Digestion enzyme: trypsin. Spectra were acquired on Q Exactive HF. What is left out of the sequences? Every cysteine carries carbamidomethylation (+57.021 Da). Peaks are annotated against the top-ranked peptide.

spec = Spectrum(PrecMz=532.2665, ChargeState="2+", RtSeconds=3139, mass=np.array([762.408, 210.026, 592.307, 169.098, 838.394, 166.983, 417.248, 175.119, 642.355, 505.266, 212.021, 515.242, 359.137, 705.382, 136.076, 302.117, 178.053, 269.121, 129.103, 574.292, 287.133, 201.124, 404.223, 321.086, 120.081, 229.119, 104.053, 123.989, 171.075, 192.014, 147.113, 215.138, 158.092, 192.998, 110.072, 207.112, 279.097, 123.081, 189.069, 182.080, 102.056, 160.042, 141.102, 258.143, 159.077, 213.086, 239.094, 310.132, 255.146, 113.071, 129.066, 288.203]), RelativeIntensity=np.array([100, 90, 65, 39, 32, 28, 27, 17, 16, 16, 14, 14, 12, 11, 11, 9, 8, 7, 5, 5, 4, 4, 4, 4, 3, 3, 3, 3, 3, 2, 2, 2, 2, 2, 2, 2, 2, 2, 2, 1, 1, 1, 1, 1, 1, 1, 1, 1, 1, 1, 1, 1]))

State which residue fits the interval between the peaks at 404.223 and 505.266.
The spacing comes out at 101.043. That corresponds to threonine (T), residue mass 101.048.

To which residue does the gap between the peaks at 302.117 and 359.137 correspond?
Gap of 57.020 observed, consistent with residue mass 57.021 for glycine (G).

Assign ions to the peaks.
- 104.053: immonium M
- 158.092: y1-NH3
- 159.077: int TG
- 171.075: b2
- 175.119: y1
- 189.069: int GM
- 201.124: int LS
- 258.143: int GLS
- 302.117: b3
- 359.137: b4
- 404.223: y4
- 505.266: y5
- 574.292: y6-H2O
- 592.307: y6
- 705.382: y7
- 762.408: y8

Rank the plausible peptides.
1. (+42.01)-AGMGLSTGTAR (0.90)

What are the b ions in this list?
b2, b3 and b4.